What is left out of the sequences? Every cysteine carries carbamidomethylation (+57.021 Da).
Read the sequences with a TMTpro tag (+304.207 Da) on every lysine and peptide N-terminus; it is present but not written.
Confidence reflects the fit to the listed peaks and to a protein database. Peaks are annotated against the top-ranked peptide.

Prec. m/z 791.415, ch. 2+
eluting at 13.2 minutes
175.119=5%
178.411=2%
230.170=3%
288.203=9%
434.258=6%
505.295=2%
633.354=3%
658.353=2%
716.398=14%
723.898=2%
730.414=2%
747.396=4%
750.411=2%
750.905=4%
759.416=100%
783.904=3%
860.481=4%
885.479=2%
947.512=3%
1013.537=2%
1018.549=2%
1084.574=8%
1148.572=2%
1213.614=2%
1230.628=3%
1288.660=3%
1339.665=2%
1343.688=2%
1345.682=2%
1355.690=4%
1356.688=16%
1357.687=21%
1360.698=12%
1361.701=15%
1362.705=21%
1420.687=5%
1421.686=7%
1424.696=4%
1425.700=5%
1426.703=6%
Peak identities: y1 at 175.12 | y2 at 288.20 | b1 at 434.26 | b2 at 505.30 | b3 at 633.35 | y6-CH4SO at 658.35 | b4 at 747.40 | p-CH4SO 2+ at 759.42 | b5 at 860.48 | y8-CH4SO at 885.48 | b6 at 947.51 | y9-CH4SO at 1013.54 | b7 at 1018.55 | y10-CH4SO at 1084.57 | y10 at 1148.57 | b9-CH4SO at 1230.63
Top hit: EAQNLSAM[Oxidation]EIR
Probability correct: 0.90
Formula: C59[13C]7H113N17[15N]2O23S
Calculated monoisotopic mass: 1580.8153 Da
Share of listed intensity explained: 50%
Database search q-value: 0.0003
From protein: Isoleucine--tRNA ligase, mitochondrial (IARS2, Q9NSE4)
Protein's organism: Homo sapiens
Observed mass: 1580.815 Da
Order taken from the database: M8-E9

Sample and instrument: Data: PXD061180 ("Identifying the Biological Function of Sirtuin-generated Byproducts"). The origin of the sample is Homo sapiens. Experimental condition: strain: HCT116; material: cell lysate; extract: soluble fraction after 48-58 °C heat gradient; multiplexed treatments: water control, O-acetyl-ADP-ribose, ADP-ribose, nicotinamide, NAD, AMP (1 mM each). Cleavage enzyme: trypsin. MS2 spectra: HCD, acquired on Orbitrap Fusion Lumos.